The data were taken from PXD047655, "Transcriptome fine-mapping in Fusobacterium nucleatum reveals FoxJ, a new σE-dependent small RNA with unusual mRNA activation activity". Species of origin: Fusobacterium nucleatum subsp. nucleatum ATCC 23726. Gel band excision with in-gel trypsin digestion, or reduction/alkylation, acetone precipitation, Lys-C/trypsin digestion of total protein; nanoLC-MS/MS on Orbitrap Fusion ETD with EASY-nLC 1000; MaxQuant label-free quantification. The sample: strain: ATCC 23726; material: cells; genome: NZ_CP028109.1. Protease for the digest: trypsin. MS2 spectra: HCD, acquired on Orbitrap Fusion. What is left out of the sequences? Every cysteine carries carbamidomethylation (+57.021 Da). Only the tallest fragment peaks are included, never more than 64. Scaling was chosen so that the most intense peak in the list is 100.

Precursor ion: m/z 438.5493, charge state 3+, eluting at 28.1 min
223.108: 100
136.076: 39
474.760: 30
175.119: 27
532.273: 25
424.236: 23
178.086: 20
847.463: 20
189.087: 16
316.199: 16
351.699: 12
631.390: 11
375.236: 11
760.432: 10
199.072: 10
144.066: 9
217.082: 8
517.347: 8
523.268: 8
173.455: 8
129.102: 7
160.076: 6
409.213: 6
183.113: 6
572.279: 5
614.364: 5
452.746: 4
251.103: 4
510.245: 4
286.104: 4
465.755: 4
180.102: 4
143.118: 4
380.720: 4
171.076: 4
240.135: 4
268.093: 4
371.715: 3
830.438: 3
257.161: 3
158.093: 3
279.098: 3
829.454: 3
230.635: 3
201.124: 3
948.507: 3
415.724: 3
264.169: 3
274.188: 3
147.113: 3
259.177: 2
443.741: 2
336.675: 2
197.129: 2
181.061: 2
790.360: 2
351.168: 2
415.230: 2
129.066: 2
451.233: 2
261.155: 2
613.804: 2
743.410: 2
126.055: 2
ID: YSDTSTIEELR
Probability: 75%
Not ruled out: other (25%)
Assigned peaks:
- 175.119: y1
- 760.432: y6
- 380.720: y6²⁺
- 847.463: y7
- 424.236: y7²⁺
- 948.507: y8
- 474.760: y8²⁺
- 532.273: y9²⁺
- 251.103: b2
- 158.093: y1-NH3
- 743.410: y6-NH3
- 371.715: y6-H2O²⁺
- 829.454: y7-H2O
- 830.438: y7-NH3
- 415.230: y7-H2O²⁺
- 415.724: y7-NH3²⁺
- 465.755: y8-H2O²⁺
- 523.268: y9-H2O²⁺
- 223.108: a2
- 136.076: imm. Y